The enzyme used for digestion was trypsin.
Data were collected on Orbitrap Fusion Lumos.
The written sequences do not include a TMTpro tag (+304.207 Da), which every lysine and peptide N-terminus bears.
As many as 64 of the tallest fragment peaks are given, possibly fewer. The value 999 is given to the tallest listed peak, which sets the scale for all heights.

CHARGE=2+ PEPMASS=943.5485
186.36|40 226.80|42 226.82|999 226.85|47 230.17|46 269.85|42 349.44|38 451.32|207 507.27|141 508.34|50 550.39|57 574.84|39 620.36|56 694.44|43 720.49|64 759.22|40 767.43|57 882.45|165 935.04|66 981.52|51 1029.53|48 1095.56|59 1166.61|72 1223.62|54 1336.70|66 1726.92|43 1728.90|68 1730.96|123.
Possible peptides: {"SDLFN[+0.9840]VNAGIVK": 0.99}
Modifications: deamidation on N5 | Formula: C73[13C]14H142N16[15N]4O25 | Precursor error: +1.0 ppm | Matched intensity: 40% | Bond coverage: 10 of 11 | Neutral mass: 1885.082 Da | Residues the ladder does not order: S1-D2
Marked peaks: {"451.32": "y1", "882.45": "b5", "507.27": "b2", "1166.61": "b8", "935.04": "parent-NH3++", "1336.70": "b10", "720.49": "y4", "1095.56": "b7", "550.39": "y2", "767.43": "b4", "620.36": "b3", "1223.62": "b9", "981.52": "b6"}